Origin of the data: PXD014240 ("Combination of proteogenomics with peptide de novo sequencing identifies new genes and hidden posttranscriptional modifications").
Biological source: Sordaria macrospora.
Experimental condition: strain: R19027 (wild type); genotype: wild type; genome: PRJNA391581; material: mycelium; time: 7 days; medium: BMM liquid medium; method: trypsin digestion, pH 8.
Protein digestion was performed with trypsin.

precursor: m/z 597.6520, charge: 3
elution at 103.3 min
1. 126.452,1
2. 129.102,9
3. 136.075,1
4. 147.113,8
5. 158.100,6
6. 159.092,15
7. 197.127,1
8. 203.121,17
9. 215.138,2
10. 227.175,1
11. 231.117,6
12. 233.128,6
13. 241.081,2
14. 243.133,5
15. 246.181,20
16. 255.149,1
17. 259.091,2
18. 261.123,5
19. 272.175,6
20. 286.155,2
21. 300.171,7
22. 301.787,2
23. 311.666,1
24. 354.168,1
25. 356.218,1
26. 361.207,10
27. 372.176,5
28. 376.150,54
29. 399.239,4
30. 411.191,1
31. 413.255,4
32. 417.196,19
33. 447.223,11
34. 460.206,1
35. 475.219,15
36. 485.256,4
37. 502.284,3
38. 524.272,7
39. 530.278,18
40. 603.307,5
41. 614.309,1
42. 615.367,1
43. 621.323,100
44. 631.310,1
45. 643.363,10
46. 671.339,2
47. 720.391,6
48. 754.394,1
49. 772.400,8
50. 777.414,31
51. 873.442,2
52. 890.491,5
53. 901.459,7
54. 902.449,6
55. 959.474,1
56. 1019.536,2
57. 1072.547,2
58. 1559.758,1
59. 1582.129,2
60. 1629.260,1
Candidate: MVWLLEELGVPYDVK 0.99
Modified residues: none
Chemical formula: C85H131N17O23S
Calculated monoisotopic mass: 1789.9324 Da
Intensity explained: 91%
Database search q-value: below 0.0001
Protein match: Glutathione S-transferase (SMACR_02072, A0A8S8ZVH0)
Position in protein: 23-37
Taxon: Sordaria macrospora
Observed mass: 1789.934 Da
Order not shown by the fragments: M1-V2
Annotation: 147.11 is y1, 246.18 is y2, 361.21 is y3, 524.27 is y4, 621.32 is y5, 720.39 is y6, 777.41 is y7, 890.49 is y8, 1019.54 is y9, 231.12 is b2, 417.20 is b3, 530.28 is b4, 643.36 is b5, 772.40 is b6, 901.46 is b7, 129.10 is y1-H2O, 603.31 is y5-H2O, 754.39 is b6-H2O, 203.12 is a2, 502.28 is a4, 615.37 is a5, 197.13 is int. VP, 215.14 is int. LE-CO, 227.18 is int. LL, 233.13 is int. PY-CO, 241.08 is int. EE-H2O, 243.13 is int. LE, 259.09 is int. EE, 261.12 is int. PY, 272.18 is int. WL-CO, 286.16 is int. VW, 300.17 is int. WL, 354.17 is int. LEE-H2O, 356.22 is int. LLE, 372.18 is int. LEE, 376.15 is int. PYD, 399.24 is int. VWL, 413.26 is int. WLL, 475.22 is int. VPYD, 485.26 is int. LLEE, 136.08 is immonium Y, 159.09 is immonium W